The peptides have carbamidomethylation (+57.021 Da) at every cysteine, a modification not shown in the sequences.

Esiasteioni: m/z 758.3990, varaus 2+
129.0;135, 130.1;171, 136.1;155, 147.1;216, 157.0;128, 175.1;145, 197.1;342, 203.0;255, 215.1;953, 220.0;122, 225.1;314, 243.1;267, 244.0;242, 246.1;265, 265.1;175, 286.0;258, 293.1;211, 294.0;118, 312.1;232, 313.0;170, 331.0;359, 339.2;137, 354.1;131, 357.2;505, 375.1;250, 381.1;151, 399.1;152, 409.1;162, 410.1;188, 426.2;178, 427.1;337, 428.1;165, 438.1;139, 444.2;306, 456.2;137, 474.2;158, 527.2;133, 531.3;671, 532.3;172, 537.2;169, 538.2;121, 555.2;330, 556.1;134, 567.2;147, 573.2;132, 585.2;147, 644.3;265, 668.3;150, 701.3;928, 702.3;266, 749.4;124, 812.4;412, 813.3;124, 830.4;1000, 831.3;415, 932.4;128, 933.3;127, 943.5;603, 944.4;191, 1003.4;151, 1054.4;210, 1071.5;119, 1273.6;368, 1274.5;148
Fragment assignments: {"147.1": "y1", "246.1": "y2", "375.1": "y3", "474.2": "y4", "531.3": "y5", "644.3": "y6", "701.3": "y7", "830.4": "y8", "943.5": "y9", "1071.5": "y10", "1273.6": "y12", "243.1": "b2", "573.2": "b5", "129.0": "y1-H2O", "357.2": "y3-H2O", "456.2": "y4-H2O", "225.1": "b2-H2O", "312.1": "b3-H2O", "427.1": "b4-H2O", "555.2": "b5-H2O", "668.3": "b6-H2O", "215.1": "a2", "749.4": "precursor-H2O^2", "532.3": "y5 13C", "702.3": "y7 13C", "831.3": "y8 13C", "944.4": "y9 13C", "1274.5": "y12 13C"}
Best hit: ELSDQLEGLGVEVK (secure)
PTMs: none
Formula: C65H110N16O25
Calculated monoisotopic mass: 1514.7828 Da
Mass error: +0.4 ppm
Share of listed intensity explained: 60%
Bonds covered: 11 of 13

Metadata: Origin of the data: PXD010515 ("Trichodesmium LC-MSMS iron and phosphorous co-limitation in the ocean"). The sample derives from Trichodesmium erythraeum IMS101. Sample conditions: strain: IMS101. Digestion enzyme: trypsin. Instrument: Orbitrap Fusion. Expect fragment mass errors of up to 0.5 m/z.